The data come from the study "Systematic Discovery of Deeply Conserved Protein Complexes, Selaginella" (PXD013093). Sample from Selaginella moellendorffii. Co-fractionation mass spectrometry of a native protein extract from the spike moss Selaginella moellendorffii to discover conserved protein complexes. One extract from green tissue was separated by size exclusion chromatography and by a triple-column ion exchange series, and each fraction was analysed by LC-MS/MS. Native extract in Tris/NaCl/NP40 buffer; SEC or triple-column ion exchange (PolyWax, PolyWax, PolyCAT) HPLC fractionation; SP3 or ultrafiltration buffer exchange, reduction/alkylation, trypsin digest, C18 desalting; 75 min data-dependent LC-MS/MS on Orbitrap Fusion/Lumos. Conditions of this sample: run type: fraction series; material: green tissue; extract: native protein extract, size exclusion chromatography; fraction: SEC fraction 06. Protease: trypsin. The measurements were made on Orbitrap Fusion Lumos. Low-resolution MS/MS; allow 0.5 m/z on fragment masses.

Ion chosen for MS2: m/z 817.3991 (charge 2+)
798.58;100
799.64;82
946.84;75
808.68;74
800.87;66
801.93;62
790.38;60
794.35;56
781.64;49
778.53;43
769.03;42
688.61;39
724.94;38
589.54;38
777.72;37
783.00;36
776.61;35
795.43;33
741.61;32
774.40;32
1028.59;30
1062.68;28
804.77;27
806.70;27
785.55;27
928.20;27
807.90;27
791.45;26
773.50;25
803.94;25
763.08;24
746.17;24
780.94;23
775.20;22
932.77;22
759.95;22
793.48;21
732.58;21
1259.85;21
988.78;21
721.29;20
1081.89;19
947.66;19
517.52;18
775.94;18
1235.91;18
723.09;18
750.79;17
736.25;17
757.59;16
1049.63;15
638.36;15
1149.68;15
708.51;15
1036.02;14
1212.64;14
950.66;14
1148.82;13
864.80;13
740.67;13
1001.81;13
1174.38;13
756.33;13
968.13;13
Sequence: VAVESSDPANM(ox)AALSR (prob. 99%)
PTMs: oxidation on M11 | Monoisotopic mass: 1632.7777 Da | Precursor mass error: +3.6 ppm | Share of listed intensity explained: 19% | Bond coverage: 8 of 15 | Measured neutral mass: 1632.784 Da
Assigned peaks: y9 at 946.84, p-H2O++ at 808.68, y7 at 778.53, b7 at 688.61, b8 at 785.55, y14++ at 732.58, b13 at 1259.85, y9 isotope at 947.66, y5 at 517.52, y12 at 1235.91, y11 at 1148.82